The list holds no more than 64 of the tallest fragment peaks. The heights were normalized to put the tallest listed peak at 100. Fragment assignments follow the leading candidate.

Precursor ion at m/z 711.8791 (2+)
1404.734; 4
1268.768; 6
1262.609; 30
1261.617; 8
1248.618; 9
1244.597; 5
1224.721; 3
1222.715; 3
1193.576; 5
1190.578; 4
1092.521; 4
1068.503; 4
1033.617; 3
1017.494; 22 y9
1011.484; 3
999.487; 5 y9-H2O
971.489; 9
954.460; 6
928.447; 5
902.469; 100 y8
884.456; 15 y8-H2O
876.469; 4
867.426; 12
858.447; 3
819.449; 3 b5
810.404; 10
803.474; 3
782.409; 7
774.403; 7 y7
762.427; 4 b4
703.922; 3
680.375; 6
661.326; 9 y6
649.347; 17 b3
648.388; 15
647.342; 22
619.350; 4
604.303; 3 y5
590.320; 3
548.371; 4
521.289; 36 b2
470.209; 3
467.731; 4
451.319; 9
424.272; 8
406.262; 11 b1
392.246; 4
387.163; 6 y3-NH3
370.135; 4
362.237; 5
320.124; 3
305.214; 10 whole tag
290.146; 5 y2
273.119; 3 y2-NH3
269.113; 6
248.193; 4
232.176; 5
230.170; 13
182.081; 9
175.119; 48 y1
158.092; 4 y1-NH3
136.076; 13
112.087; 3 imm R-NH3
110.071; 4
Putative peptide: (+304.21)-TN(+0.98)QIGTVNDR
Conf.: firm
PTMs: a TMTpro tag on the N-terminus and deamidation on N2 | Molecular formula: C52[13C]7H100N16[15N]2O22 | Theoretical neutral mass: 1421.7435 Da | Precursor mass error: +0.1 ppm | Protein match: IST1 homolog (Ist1, Q9CX00) | Residues: 138-147 | Taxon: Mus musculus | Residues whose order the peaks leave open: T6-N8

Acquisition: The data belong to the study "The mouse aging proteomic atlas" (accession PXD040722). The material is from Mus musculus. Digestion was done with trypsin. Data acquired on Orbitrap Fusion Lumos.